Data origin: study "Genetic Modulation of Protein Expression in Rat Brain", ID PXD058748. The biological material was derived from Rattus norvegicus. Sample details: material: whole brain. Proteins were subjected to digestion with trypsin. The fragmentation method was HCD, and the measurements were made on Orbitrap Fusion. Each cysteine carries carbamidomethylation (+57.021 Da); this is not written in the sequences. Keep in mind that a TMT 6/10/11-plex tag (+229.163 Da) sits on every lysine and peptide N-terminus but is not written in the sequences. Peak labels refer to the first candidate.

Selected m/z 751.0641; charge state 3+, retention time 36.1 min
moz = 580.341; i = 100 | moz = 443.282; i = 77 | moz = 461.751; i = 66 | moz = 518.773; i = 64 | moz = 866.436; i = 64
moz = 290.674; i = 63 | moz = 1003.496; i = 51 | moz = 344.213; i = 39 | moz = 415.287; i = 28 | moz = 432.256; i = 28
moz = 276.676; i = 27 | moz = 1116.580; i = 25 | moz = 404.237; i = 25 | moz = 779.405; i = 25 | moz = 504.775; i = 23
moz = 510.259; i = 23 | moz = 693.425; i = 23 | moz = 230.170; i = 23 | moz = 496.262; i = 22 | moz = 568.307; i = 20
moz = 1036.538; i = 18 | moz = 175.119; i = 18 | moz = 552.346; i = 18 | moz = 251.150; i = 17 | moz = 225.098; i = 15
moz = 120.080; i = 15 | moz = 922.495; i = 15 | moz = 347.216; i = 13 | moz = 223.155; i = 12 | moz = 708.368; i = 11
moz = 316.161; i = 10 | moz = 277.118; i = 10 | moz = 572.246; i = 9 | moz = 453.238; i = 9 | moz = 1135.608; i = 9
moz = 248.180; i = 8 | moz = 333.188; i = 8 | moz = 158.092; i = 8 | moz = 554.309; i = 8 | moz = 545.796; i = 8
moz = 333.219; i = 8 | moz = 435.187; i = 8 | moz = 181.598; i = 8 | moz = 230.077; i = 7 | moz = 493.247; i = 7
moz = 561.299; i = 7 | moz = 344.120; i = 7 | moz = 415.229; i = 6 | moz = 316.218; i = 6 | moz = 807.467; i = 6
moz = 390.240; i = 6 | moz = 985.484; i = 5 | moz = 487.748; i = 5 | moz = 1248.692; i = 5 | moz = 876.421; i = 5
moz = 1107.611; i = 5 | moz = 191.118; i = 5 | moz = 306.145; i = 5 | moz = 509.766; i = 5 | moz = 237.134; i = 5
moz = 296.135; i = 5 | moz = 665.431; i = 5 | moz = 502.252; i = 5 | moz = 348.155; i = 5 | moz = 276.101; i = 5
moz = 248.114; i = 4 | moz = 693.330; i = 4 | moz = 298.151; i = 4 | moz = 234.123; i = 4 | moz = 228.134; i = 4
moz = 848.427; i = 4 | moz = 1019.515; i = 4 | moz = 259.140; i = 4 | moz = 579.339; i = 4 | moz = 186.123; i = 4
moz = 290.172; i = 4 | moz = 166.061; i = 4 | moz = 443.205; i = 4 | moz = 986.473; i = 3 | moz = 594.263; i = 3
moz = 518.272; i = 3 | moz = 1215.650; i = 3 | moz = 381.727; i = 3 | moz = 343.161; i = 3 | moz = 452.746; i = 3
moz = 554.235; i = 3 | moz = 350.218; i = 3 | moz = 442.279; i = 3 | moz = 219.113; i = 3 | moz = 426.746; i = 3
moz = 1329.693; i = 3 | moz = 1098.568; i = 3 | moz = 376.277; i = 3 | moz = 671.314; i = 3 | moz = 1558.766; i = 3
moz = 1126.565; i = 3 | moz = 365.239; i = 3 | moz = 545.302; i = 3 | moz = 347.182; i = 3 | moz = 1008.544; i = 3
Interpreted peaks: 175.12 (y1+ +R), 333.19 (y3+ +GT), 432.26 (y4+ +V), 561.30 (y5+ +E), 708.37 (y6+ +F), 779.41 (y7+ +A), 866.44 (y8+ +S), 1003.50 (y9+ +H), 502.25 (y9++), 1116.58 (y10+ +L), 1215.65 (y11+ +V), 1329.69 (y12+ +N), 1558.77 (y14+ +ND), 344.21 (b1+ +N), 443.28 (b2+ +V), 580.34 (b3+ +H), 290.67 (b3++), 693.43 (b4+ +I), 347.22 (b4++), 807.47 (b5+ +N), 404.24 (b5++), 922.50 (b6+ +D), 461.75 (b6++), 1036.54 (b7+ +N), 518.77 (b7++), 1135.61 (b8+ +V), 568.31 (b8++), 1248.69 (b9+ +L), 158.09 (y1-NH3+), 259.14 (y2-NH3+), 316.16 (y3-NH3+), 415.23 (y4-NH3+), 848.43 (y8-H2O+), 985.48 (y9-H2O+), 986.47 (y9-NH3+), 493.25 (y9-H2O++), 1098.57 (y10-H2O+), 452.75 (b6-H2O++), 453.24 (b6-NH3++), 1019.52 (b7-NH3+), 509.77 (b7-H2O++), 510.26 (b7-NH3++), 316.22 (a1+), 415.29 (a2+), 552.35 (a3+), 665.43 (a4+), 1008.54 (a7+), 1107.61 (a8+), 191.12 (int. AF-CO), 219.11 (int. AF), 223.16 (int. HI-CO), 225.10 (int. HS), 228.13 (int. IN), 230.08 (int. ND), 237.13 (int. VH), 251.15 (int. HI), 277.12 (int. FE), 296.14 (int. HSA), 306.15 (int. SAF), 343.16 (int. IND), 344.12 (int. NDN), 348.16 (int. AFE), 350.22 (int. VHI), 435.19 (int. SAFE), 443.21 (int. HSAF), 120.08 (imm(F)), 230.17 (whole tag)
Best candidate: NVHINDNVLHSAFEVGTR
Estimated probability: 0.99
PTMs: only the fixed ones
Elemental formula: C95[13C]4H156N29[15N]O30
Error: -0.2 ppm
Intensity explained: 84%
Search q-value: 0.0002
Taxon: Rattus norvegicus
Measured neutral mass: 2250.170 Da